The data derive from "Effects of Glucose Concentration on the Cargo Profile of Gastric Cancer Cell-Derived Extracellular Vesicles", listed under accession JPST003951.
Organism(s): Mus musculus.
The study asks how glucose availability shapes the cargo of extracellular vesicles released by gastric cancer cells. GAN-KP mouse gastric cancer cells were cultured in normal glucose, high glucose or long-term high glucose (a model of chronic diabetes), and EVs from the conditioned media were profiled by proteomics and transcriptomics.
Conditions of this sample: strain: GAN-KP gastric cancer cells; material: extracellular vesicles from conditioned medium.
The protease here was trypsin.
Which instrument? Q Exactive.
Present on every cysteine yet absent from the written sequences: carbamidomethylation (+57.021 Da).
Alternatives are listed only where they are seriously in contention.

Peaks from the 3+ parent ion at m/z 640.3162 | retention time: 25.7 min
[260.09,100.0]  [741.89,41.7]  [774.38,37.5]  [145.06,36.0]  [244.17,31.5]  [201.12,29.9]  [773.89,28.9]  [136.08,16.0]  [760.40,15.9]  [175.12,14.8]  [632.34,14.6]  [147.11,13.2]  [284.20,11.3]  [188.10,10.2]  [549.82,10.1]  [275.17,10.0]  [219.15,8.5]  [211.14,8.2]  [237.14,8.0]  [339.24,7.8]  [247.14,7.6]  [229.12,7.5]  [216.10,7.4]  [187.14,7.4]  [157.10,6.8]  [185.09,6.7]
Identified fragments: 147.11 [y1+ +K]; 275.17 [y2+ +Q]; 632.34 [y5+ +PLM(+15.99)]; 760.40 [y7+ +GA]; 549.82 [y10++ +PLK]; 773.89 [y14++]; 145.06 [b2+ +SG]; 260.09 [b3+ +D]; 741.89 [y14-CH4SO++]; 201.12 [internal-DL-CO]; 211.14 [internal-PL]; 229.12 [internal-DL]; 339.24 [internal-PLK]; 774.38 [y14++ isotope]
First choice: SGDLGDM(+15.99)EPLKGAPLM(+15.99)QK (0.90)
Mods: oxidation on M7 and oxidation on M16; Molecular formula: C80H135N21O29S2; Calculated mass: 1917.9176 Da; Mass error: +4.8 ppm; Backbone bonds with an ion: 8 of 17; Protein match: Catenin delta-1 (Ctnnd1, P30999); Protein's organism: Mus musculus; Neutral mass: 1917.927 Da; Order not fixed by the main ion series: S1-G2, G5-E8, P9-K11, G12-A13, P14-M16